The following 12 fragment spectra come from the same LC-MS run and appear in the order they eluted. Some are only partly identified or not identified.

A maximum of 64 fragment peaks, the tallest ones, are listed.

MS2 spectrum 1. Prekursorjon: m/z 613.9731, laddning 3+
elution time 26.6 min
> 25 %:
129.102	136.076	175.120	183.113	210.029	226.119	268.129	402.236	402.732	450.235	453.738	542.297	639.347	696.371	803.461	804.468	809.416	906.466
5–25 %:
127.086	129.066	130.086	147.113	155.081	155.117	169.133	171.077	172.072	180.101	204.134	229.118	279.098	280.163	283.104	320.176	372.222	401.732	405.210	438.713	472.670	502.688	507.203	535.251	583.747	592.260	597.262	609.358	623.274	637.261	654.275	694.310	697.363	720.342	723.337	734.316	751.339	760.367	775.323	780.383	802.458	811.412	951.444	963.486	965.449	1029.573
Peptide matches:
#1 VGPPGSNGNPGPP(ox)GPPGPSGK | 0.40
Observed mass: 1838.897 Da
Fragment annotation: 129.102 a2+ | 130.086 y1-NH3+ | 147.113 y1+ | 204.134 y2+ | 268.129 GPP(ox) internal | 320.176 y7++ | 405.210 y9++ | 453.738 y10++ | 542.297 y6+ | 639.347 y7+ | 696.371 y8+ | 809.416 y9+ | 906.466 y10+ | 963.486 y11+

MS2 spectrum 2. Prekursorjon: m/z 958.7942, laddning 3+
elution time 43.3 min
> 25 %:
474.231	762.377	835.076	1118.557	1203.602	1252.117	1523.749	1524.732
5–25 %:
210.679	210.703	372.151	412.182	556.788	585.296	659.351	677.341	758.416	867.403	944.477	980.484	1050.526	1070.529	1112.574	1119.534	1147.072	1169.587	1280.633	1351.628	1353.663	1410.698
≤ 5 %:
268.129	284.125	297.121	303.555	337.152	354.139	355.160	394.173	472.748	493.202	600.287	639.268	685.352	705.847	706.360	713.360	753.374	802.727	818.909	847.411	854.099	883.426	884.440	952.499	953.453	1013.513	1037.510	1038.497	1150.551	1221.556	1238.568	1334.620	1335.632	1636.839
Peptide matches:
#1 GEQGPP(ox)GPP(ox)GFQGLP(ox)GPSGPAGEVGKP(ox)GER | 0.70
Observed mass: 2873.361 Da
Fragment annotation: 268.129 GPP(ox) internal | 297.121 b3-H2O+ | 354.139 b4-H2O+ | 355.160 P(ox)GPS internal | 372.151 b4+ | 412.182 EQGP internal | 472.748 y9++ | 474.231 y4+ | 556.788 y11++ | 585.296 y12++ | 639.268 b7+ | 659.351 y6+ | 677.341 y14++ | 705.847 y15++ | 753.374 y16-H2O++ | 758.416 y7+ | 762.377 y16++ | 818.909 y17++ | 944.477 y9+ | 1013.513 y21++ | 1112.574 y11+ | 1118.557 y23++ | 1147.072 y24++ | 1169.587 y12+ | 1203.602 y25++ | 1238.568 b13+ | 1252.117 y26++ | 1280.633 y27++ | 1334.620 b14-NH3+ | 1335.632 y28-H2O++ | 1351.628 b14+ | 1353.663 y14+ | 1410.698 y15+ | 1523.749 y16+ | 1636.839 y17+

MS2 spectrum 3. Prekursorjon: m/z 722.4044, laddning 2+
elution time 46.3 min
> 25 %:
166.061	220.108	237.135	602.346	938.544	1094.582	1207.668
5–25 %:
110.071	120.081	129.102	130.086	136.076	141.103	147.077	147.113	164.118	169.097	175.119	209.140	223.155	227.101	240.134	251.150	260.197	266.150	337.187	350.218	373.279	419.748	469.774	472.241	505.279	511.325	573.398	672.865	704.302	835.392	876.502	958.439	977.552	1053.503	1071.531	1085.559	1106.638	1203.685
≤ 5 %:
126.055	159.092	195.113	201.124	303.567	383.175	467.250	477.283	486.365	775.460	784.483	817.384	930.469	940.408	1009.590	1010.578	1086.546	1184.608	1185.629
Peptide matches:
#1 VHIN(deam)TTSDSILLK selected as M+2 | 0.80
#2 VHINTTSDSILLK selected as M+3 | 0.05
Either deamidation, or the instrument picked a heavier isotope.
Observed mass: 1442.794 Da (M+2 peak)
Fragment annotation (first sequence): 110.071 H immonium | 129.102 y1-H2O+ | 130.086 y1-NH3+ | 147.113 y1+ | 209.140 a2+ | 237.135 b2+ | 260.197 y2+ | 350.218 b3+ | 373.279 y3+ | 486.365 y4+ | 573.398 y5+ | 775.460 y7+ | 876.502 y8+ | 977.552 y9+

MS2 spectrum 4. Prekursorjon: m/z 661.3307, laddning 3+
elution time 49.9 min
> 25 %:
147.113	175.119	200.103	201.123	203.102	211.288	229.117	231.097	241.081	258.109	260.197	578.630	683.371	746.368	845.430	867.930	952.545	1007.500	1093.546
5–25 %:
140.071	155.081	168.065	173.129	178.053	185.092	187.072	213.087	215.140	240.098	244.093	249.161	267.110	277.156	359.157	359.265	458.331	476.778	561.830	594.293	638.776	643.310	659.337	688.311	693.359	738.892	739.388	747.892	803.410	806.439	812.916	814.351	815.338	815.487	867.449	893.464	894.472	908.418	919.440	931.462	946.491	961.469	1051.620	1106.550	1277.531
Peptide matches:
#1 TEQEEGGEAVHEVEVVIK | 0.99
PTMs: none | Formula: C84H136N22O33 | Observed mass: 1980.970 Da | Cleavage: one end was not made by the enzyme
Fragment annotation: 147.113 y1+ | 203.102 a2+ | 213.087 b2-H2O+ | 231.097 b2+ | 240.098 GEA-H2O internal | 244.093 EGG internal | 258.109 GEA internal | 260.197 y2+ | 359.157 b3+ | 359.265 y3+ | 458.331 y4+ | 476.778 y8++ | 561.830 y10++ | 683.371 y13++ | 738.892 y14-H2O++ | 739.388 y14-NH3++ | 747.892 y14++ | 803.410 y15-H2O++ | 815.487 y7+ | 867.930 y16-NH3++ | 952.545 y8+ | 1051.620 y9+

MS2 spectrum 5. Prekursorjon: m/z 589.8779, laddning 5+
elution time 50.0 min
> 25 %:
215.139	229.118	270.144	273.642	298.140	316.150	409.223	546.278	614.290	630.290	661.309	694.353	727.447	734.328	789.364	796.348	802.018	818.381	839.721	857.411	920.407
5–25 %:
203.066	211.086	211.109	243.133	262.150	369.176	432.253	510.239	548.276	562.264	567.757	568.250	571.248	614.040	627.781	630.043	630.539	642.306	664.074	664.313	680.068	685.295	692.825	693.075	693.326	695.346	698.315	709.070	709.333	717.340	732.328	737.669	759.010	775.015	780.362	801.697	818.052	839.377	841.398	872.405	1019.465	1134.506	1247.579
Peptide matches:
#1 IDSLLENDRQQTHM(ox)LDVMQDHFSR selected as M+1 | 0.40
#2 IDSLLEN(deam)DRQQTHM(ox)LDVMQDHFSR | 0.25
#3 IDSLLENDRQQ(deam)THM(ox)LDVMQDHFSR | 0.05
#4 IDSLLENDRQ(deam)QTHM(ox)LDVMQDHFSR | 0.05
Observed mass: 2944.353 Da (M+1 peak)
Fragment annotation (first sequence): 203.066 DS internal | 211.109 b2-H2O+ | 215.139 LE-CO internal | 229.118 b2+ | 243.133 LE internal | 262.150 y2+ | 273.642 y4++ | 298.140 b3-H2O+ | 316.150 b3+ | 409.223 y3+ | 510.239 y8++ | 546.278 y4+ | 567.757 y9++ | 630.290 y15+++ | 661.309 y5+ | 789.364 y6+ | 801.697 y19+++ | 839.377 y20+++ | 920.407 y7+ | 1019.465 y8+ | 1134.506 y9+ | 1247.579 y10+

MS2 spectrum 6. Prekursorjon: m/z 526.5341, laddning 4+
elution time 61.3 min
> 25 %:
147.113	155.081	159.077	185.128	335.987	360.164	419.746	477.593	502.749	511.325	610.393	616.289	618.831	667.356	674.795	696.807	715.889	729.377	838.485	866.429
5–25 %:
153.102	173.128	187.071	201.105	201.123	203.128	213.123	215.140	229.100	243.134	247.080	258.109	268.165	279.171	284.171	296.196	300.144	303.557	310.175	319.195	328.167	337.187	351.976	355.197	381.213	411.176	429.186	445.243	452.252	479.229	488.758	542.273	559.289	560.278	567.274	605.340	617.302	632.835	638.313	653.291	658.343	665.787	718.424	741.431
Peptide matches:
#1 LEN(deam)ISLPPGLSIHIHC(cam)TAK selected as M+2 | 0.85
PTMs: deamidation on N3 and carbamidomethylation on C16 | Formula: C93H153N25O28S | Observed mass: 2102.107 Da (M+2 peak)
Fragment annotation: 147.113 y1+ | 201.123 y2-NH3+ | 215.140 a2+ | 243.134 b2+ | 268.165 PGL internal | 319.195 y3+ | 355.197 PGLS internal | 445.243 y12+++ | 452.252 PPGLS internal | 477.593 y13+++ | 479.229 y4+ | 605.340 PGLSIH internal | 616.289 y5+ | 618.831 y11++ | 658.343 y12-H2O++ | 667.356 y12++ | 715.889 y13++ | 729.377 y6+ | 866.429 y7+

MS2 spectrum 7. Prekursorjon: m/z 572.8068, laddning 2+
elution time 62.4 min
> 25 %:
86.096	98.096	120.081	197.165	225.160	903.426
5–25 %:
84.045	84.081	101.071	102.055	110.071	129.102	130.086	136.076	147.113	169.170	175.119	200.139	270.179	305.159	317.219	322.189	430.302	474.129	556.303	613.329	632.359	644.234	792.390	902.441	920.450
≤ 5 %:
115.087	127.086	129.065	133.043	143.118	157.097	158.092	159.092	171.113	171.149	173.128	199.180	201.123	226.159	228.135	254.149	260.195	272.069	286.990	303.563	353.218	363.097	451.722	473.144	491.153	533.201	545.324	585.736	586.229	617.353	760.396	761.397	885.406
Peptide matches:
#1 (+26)-VVQC(cam)SDLGLK | 0.85
PTMs: an acetaldehyde adduct on the N-terminus and carbamidomethylation on C4 | Observed mass: 1143.599 Da
Fragment annotation: 84.045 Q-NH3 immonium | 84.081 K-NH3 immonium | 86.096 L/I immonium | 98.096 a1+ | 101.071 Q immonium | 129.102 y1-H2O+ | 130.086 y1-NH3+ | 133.043 C(cam) immonium | 143.118 LG-CO internal | 147.113 y1+ | 171.113 LG internal | 197.165 a2+ | 200.139 VQ-CO internal | 225.160 b2+ | 228.135 VQ internal | 260.195 y2+ | 317.219 y3+ | 353.218 b3+ | 363.097 C(cam)SD internal | 430.302 y4+ | 451.722 y8-H2O++ | 491.153 QC(cam)SD internal | 545.324 y5+ | 632.359 y6+ | 792.390 y7+ | 885.406 b8+ | 902.441 y8-H2O+ | 903.426 y8-NH3+ | 920.450 y8+

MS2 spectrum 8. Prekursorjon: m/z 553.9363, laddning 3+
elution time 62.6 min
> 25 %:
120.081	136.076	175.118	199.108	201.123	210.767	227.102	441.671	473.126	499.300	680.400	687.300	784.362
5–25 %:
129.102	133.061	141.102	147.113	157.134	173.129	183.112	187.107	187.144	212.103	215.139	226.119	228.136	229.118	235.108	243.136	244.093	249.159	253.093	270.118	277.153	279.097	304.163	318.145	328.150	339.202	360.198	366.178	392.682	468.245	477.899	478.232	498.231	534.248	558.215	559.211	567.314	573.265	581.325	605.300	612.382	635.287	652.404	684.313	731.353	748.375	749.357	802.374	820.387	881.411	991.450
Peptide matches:
#1 DLPETLNELHLDHN | 0.90
PTMs: none | Formula: C71H110N20O26 | Observed mass: 1658.787 Da | Cleavage: one end was not made by the enzyme
Fragment annotation: 133.061 y1+ | 201.123 a2+ | 229.118 b2+ | 253.093 y2-NH3+ | 270.118 y2+ | 318.145 y5++ | 366.178 y6-NH3++ | 477.899 y12+++ | 498.231 y4+ | 635.287 y5+ | 731.353 y6-NH3+ | 748.375 y6+ | 991.450 y8+

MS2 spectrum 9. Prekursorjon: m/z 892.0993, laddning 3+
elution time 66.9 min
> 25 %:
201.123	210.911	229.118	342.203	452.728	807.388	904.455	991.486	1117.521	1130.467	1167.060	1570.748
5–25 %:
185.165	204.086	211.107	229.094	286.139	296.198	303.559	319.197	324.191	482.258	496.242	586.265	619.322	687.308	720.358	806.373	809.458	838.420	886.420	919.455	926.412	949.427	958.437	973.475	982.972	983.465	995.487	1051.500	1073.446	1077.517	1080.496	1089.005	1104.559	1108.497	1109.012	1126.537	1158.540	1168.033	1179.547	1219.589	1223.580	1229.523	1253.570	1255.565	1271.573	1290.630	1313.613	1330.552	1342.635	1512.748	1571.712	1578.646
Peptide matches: unknown
Observed mass: 2673.276 Da

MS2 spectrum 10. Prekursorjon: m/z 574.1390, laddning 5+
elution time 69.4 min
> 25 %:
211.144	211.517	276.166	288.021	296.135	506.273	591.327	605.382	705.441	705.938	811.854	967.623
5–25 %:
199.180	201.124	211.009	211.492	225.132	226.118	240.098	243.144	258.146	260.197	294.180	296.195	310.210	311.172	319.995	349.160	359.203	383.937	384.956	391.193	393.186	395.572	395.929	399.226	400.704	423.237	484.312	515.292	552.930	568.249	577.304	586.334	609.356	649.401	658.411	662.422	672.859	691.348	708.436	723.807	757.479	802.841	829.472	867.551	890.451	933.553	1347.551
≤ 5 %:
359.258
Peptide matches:
#1 HGTPLANAQDKPILSLGGKPLVGLEVIK selected as M+1 | 0.90
PTMs: none | Formula: C130H221N35O37 | Observed mass: 2865.659 Da (M+1 peak)
Fragment annotation: 243.144 GGK internal | 258.146 SLG internal | 260.197 y2+ | 296.135 b3+ | 310.210 PLV internal | 393.186 b4+ | 399.226 VGLE internal | 484.312 y9++ | 506.273 b5+ | 577.304 b6+ | 605.382 y12++ | 609.356 PLVGLE internal | 658.411 y6+ | 691.348 b7+ | 705.441 y14++ | 705.938 y14++ isotope | 757.479 y7+ | 890.451 b9+ | 967.623 y9+

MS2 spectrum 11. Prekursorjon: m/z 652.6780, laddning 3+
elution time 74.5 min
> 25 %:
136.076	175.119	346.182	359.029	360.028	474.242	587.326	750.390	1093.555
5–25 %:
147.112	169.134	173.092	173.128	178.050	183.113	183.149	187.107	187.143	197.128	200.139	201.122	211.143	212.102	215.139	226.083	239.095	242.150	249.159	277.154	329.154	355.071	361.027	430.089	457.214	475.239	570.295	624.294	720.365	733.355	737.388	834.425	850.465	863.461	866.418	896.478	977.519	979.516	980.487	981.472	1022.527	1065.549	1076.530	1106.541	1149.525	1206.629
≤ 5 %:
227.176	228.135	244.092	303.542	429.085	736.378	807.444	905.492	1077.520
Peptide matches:
#1 IPPVN(deam)TNLENLYLQGNR | 0.55
#2 IPPVNTN(deam)LENLYLQGNR | 0.40
The site of the modification is ambiguous.
Observed mass: 1955.012 Da
Fragment annotation (first sequence): 136.076 Y immonium | 169.134 PV-CO internal | 175.119 y1+ | 183.149 a2+ | 197.128 PV internal | 200.139 NL-CO internal | 211.143 b2+ | 226.083 EN-H2O internal | 228.135 NL internal | 242.150 LQ internal | 244.092 EN internal | 249.159 LY-CO internal | 277.154 LY internal | 329.154 y3-NH3+ | 346.182 y3+ | 457.214 y4-NH3+ | 474.242 y4+ | 570.295 y5-NH3+ | 587.326 y5+ | 624.294 PPVN(deam)TN internal | 720.365 b7-NH3+ | 733.355 y6-NH3+ | 737.388 b7+ | 750.390 y6+ | 850.465 b8+ | 863.461 y7+ | 977.519 y8+ | 979.516 b9+ | 1076.530 b10-NH3+ | 1093.555 b10+ | 1106.541 y9+ | 1206.629 b11+

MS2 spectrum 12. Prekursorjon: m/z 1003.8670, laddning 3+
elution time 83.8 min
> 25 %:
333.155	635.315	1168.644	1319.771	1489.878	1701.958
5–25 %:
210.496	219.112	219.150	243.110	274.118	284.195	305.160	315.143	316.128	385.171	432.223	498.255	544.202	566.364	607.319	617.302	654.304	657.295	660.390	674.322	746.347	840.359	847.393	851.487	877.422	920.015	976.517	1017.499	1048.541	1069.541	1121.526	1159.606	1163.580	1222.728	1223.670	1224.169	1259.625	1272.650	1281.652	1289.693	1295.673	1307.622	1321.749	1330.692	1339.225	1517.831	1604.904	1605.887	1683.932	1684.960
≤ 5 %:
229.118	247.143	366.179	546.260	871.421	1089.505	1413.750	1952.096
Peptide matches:
#1 NAFVNQPTADLHPN(deam)GLPPSYTIILLFR | 0.90
PTMs: deamidation on N14 | Formula: C140H213N35O39 | Observed mass: 3008.579 Da
Fragment annotation: 219.112 AF internal | 219.150 FV-CO internal | 229.118 DL internal | 243.110 NQ internal | 247.143 FV internal | 305.160 a3+ | 315.143 b3-H2O+ | 316.128 b3-NH3+ | 333.155 b3+ | 366.179 DLH internal | 385.171 PTAD internal | 432.223 b4+ | 498.255 PTADL internal | 546.260 b5+ | 635.315 PTADLH internal | 657.295 b6-NH3+ | 660.390 y11++ | 674.322 b6+ | 851.487 y15++ | 920.015 y16++ | 1168.644 y21++ | 1222.728 y10+ | 1223.670 y22-H2O++ | 1224.169 y22-NH3++ | 1289.693 y23++ | 1319.771 y11+ | 1330.692 y24-NH3++ | 1339.225 y24++ | 1489.878 y13+ | 1604.904 y14+ | 1683.932 y15-H2O+ | 1684.960 y15-NH3+ | 1701.958 y15+ | 1952.096 y17+

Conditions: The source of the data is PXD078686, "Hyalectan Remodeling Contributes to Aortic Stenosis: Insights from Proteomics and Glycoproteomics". The sample under study is from Homo sapiens. Human aortic valve leaflets from heart transplant donors (controls) and from patients with calcific aortic valve disease, the latter split into noncalcified and calcified regions, were profiled by extracellular matrix proteomics to study hyalectan remodelling. This dataset holds the guanidine hydrochloride (core matrisome) extracts. Sample conditions: material: aortic valve leaflet; extract: 4 M guanidine hydrochloride extract (core matrisome), deglycosylated. Digestion protease: trypsin. Recorded with HCD fragmentation (instrument: Q Exactive HF).